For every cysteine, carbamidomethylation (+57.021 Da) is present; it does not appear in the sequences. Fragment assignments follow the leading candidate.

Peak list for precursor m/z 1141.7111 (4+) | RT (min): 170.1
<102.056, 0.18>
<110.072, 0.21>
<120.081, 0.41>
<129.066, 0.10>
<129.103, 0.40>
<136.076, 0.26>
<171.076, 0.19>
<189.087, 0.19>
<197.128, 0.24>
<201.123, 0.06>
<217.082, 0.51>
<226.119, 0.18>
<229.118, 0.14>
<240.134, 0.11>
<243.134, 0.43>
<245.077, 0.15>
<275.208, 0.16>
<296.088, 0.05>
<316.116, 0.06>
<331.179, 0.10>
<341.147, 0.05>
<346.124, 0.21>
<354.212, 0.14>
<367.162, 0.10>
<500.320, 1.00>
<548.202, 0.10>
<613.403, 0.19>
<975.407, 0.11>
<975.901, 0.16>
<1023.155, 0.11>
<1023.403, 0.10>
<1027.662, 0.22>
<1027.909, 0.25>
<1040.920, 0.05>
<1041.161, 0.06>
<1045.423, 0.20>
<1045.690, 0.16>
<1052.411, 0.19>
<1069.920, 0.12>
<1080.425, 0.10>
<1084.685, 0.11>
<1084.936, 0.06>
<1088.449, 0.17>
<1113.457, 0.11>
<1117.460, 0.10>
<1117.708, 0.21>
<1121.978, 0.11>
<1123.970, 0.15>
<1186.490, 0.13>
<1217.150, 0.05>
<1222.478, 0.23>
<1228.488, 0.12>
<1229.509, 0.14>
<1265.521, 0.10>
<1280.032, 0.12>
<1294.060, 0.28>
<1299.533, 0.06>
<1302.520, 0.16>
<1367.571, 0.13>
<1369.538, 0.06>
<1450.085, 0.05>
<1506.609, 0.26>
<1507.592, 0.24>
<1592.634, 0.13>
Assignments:
b2 +TD	217.082
b3 +E	346.124
b17^2+	975.407
b19^2+ +PE	1088.449
b20^2+ +A	1123.970
b22^2+ +PN	1229.509
b23^2+ +E	1294.060
b24^2+ +F	1367.571
b26^2+ +YD	1506.609
b28^2+ +GD	1592.634
b32^3+	1222.478
y2-H2O	243.134
a2	189.087
immonium E	102.056
immonium H	110.072
immonium F	120.081
immonium Y	136.076
b17^2+ isotope	975.901
Peptide candidates:
- TDEADAEERGPEENYSRPEAPNEFYDGDHDNDKES[Phospho]DVEI, probability 85%
- TDEADAEERGPEENYSRPEAPNEFY[Phospho]DGDHDNDKESDVEI, probability 5%
The peaks do not settle the modification site.
PTMs: phosphorylation on S35 | Theoretical neutral mass: 4562.8056 Da | Intensity explained: 38% | From protein: Histone deacetylase 3 (HDAC3, O15379) | Measured neutral mass: 4562.815 Da

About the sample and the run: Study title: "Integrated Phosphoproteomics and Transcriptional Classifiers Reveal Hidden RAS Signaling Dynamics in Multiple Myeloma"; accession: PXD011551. Organism of origin: Homo sapiens. The proteins had been digested by trypsin. Spectra were recorded on Q Exactive Plus using HCD fragmentation.